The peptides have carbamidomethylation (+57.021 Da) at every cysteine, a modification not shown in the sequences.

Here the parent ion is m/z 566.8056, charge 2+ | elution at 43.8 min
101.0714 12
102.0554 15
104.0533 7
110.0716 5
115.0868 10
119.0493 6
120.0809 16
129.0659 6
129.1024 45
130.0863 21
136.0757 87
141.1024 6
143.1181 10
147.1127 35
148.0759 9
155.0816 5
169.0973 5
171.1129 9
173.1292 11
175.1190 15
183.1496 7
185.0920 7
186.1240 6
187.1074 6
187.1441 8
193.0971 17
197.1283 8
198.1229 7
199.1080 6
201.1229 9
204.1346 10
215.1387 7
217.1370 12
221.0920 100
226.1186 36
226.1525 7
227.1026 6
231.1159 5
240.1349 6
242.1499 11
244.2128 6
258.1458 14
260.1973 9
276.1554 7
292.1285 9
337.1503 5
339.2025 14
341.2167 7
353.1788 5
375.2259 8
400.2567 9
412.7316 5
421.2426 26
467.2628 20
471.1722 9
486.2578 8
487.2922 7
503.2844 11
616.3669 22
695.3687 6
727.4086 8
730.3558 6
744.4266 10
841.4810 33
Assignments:
ion	m/z
y1+ +K	147.11
y2+ +E	276.16
y3+ +V	375.23
y4+ +Q	503.28
y5+ +L	616.37
y6+ +Q	744.43
y7+ +P	841.48
y7++	421.24
b2+ +YG	221.09
b3+ +A	292.13
y1-H2O+	129.10
y1-NH3+	130.09
y2-H2O+	258.15
y4-NH3+	486.26
y7-NH3++	412.73
a2+	193.10
internal GA	129.07
internal AP-CO	141.10
internal AP	169.10
internal PQ-CO	198.12
internal PQ	226.12
internal QL	242.15
internal PQL	339.20
internal LQV	341.22
internal PQLQ	467.26
internal PQLQVE	695.37
imm. Q	101.07
imm. E	102.06
imm. Y	136.08
Best match: YGAPQLQVEK, 99%
Formula: C51H81N13O16 | Calculated mass: 1131.5924 Da | Explained intensity: 69% | Protein match: Alpha-1,3-mannosyl-glycoprotein 2-beta-N-acetylglucosaminyltransferase (MGAT1, P26572) | Location: 363-372 | Organism: Homo sapiens | Neutral mass: 1131.597 Da | Order not shown by the fragments: Y1-G2

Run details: Sample source (organism): Homo sapiens. Sample details: material: primary macrophages; treatment: uninfected; time: 6 h; extract: phosphopeptide enrichment (iron affinity); method: Q Exactive positive DDA top10 HCD, 110 min gradient. The fragmentation method was HCD.